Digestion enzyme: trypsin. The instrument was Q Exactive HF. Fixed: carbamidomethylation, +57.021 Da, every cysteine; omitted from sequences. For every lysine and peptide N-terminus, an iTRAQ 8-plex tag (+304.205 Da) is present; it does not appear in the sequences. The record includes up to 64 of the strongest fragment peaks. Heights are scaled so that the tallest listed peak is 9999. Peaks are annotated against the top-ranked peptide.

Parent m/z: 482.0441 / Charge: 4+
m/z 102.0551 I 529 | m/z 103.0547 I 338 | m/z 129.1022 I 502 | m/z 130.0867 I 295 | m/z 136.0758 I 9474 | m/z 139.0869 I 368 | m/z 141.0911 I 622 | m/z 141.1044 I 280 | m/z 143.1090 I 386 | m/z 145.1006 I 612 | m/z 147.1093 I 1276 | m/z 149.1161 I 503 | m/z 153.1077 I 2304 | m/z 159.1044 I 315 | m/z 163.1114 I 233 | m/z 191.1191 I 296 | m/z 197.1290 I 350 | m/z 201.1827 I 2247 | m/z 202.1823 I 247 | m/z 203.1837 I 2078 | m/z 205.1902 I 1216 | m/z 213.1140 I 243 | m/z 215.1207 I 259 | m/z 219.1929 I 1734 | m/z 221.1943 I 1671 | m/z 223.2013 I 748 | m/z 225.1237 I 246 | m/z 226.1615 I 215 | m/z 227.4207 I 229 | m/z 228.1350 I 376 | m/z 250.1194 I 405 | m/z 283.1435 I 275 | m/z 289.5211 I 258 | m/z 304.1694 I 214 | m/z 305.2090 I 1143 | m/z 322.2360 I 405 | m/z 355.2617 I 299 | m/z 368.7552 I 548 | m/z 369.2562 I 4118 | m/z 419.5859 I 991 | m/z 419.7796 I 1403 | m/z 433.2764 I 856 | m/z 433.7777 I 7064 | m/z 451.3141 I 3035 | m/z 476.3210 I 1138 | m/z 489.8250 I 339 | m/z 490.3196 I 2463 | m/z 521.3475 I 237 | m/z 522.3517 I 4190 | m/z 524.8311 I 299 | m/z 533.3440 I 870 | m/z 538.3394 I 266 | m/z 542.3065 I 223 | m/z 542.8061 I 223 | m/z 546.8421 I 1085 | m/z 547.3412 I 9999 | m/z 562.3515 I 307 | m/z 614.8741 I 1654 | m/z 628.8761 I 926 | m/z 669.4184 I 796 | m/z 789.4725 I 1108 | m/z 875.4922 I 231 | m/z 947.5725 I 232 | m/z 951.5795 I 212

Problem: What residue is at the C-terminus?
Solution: K, that is, lysine.

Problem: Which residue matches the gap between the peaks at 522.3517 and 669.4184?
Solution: The two peaks differ by 147.0667; this matches phenylalanine (F), residue mass 147.0684.

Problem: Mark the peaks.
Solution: [(451.3141, "y1"), (226.1615, "y1++"), (522.3517, "y2"), (669.4184, "y3"), (369.2562, "b1++"), (433.7777, "b2++"), (490.3196, "b3++"), (547.3412, "b4++"), (628.8761, "b5++"), (538.3394, "b4-H2O++"), (102.0551, "E immonium"), (136.0758, "Y immonium"), (305.2090, "tag ion")]

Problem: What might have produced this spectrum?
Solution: KELNYFAK
Match confidence: 0.99

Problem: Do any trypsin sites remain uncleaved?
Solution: 1, namely after K1.